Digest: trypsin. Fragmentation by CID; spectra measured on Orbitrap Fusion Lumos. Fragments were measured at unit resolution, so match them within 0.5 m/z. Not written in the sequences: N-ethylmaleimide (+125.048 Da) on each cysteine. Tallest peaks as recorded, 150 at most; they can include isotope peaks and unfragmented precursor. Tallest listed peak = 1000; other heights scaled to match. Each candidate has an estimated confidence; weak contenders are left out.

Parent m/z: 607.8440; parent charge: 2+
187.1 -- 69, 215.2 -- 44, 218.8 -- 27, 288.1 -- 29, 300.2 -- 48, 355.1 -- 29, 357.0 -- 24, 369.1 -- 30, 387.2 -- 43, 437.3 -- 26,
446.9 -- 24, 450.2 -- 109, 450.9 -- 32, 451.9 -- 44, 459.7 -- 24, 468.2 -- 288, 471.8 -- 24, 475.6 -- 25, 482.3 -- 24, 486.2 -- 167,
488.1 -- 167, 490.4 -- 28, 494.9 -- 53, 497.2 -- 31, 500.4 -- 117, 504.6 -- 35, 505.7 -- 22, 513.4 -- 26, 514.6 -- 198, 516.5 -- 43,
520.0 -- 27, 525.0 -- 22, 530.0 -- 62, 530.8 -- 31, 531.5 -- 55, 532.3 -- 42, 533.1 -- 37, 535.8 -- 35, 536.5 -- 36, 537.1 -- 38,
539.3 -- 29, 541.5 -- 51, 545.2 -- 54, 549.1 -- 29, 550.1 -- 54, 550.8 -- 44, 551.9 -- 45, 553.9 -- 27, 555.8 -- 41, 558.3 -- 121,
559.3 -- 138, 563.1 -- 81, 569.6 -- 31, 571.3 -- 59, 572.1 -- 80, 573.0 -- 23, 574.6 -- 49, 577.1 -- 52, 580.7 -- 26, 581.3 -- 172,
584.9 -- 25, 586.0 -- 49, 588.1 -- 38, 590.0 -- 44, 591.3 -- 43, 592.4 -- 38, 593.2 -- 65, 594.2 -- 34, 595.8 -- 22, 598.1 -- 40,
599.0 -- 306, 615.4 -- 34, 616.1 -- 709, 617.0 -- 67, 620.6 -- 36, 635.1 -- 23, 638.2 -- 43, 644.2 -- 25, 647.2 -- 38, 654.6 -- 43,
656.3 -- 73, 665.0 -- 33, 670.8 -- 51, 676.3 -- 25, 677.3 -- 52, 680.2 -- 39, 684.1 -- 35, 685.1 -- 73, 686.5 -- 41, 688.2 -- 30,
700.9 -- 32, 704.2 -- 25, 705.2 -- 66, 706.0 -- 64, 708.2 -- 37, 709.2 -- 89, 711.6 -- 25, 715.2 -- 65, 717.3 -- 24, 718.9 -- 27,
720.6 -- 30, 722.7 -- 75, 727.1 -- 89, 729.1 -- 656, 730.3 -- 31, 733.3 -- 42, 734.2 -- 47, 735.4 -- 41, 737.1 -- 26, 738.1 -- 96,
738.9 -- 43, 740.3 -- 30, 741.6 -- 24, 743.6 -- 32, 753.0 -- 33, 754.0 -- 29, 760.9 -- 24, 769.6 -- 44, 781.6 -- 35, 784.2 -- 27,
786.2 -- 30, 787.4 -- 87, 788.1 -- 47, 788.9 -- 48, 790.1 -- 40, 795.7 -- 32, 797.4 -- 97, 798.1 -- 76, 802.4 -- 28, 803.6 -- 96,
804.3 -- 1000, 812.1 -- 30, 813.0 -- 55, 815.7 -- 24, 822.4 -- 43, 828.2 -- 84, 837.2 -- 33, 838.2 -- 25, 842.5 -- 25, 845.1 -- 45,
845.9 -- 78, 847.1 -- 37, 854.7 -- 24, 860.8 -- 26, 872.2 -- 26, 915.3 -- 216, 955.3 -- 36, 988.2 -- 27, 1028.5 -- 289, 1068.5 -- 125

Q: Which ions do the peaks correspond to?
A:
mz,ion
488.1,y3+ +CIK
559.3,y4+ +A
616.1,y5+ +G
729.1,y6+ +L
828.2,y7+ +V
915.3,y8+ +S
1028.5,y9+ +L
514.6,y9++
486.2,b5+
727.1,b8+ +LGA
955.3,b9+ +C
1068.5,b10+ +I
468.2,b5-H2O+
581.3,b6-H2O+
709.2,b8-H2O+
617.0,y5+ isotope

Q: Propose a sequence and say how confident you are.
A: {"SVLSVLGACIK": "99%"}